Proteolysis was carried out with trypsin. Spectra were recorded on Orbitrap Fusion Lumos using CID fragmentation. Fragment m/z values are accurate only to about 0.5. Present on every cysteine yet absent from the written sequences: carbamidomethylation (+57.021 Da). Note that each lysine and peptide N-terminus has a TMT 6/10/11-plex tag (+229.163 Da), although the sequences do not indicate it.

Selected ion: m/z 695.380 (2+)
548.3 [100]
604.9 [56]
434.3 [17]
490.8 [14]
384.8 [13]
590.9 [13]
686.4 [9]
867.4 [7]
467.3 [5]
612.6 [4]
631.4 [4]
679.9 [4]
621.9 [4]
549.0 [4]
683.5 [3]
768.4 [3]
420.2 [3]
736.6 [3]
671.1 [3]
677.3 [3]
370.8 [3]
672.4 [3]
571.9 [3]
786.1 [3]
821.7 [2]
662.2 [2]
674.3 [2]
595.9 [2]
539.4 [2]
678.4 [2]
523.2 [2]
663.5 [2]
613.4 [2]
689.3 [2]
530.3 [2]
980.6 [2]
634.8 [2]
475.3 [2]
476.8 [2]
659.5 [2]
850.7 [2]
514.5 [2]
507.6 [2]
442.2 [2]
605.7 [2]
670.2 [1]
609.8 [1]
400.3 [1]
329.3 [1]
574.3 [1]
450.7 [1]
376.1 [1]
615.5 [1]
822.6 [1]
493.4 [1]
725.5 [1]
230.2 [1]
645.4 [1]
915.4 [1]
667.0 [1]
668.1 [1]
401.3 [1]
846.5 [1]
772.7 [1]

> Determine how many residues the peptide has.
Length: 11 residues.

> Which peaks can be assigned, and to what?
y4 523.2
b5 631.4
b6 +H 768.4
b6++ 384.8
b7 +V 867.4
b7++ 434.3
b8++ +I 490.8
b9++ +D 548.3
b10++ +I 604.9
p-H2O++ 686.4

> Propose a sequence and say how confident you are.
AATTGHVIDIY - very high

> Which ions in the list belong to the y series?
y4.

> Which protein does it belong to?
Protein transport protein SEC23 (Sec23a, F7F6X6), residues 338 to 348.